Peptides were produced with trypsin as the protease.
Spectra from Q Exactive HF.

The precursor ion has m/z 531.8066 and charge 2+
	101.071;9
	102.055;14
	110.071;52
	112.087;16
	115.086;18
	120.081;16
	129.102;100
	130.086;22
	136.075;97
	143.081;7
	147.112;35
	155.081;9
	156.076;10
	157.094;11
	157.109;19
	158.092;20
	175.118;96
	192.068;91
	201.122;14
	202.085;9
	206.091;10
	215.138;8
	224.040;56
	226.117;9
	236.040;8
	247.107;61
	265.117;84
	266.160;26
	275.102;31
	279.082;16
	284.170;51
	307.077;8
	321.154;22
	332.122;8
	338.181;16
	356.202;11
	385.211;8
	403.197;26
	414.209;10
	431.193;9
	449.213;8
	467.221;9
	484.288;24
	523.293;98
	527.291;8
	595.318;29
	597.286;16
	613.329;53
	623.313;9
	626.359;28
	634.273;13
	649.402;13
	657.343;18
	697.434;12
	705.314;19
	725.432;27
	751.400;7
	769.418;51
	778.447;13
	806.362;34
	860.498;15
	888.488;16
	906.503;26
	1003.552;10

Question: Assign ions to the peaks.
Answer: 101.071 [imm Q], 102.055 [imm E], 112.087 [imm R-NH3], 136.075 [imm Y], 157.109 [y1-H2O+], 158.092 [y1-NH3+], 175.118 [y1+], 321.154 [y2-NH3+], 338.181 [y2+], 414.209 [b3+], 523.293 [precursor-NH3++], 527.291 [b4+], 626.359 [b5+], 649.402 [y5+], 697.434 [a6+], 725.432 [b6+], 778.447 [y6+], 860.498 [a7+], 888.488 [b7+], 906.503 [y7+]

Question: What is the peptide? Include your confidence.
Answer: RQELVVYR (confidence 99%)

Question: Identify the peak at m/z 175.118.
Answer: mz=175.118; ion=y1+; description=the last residue (R), charge 1+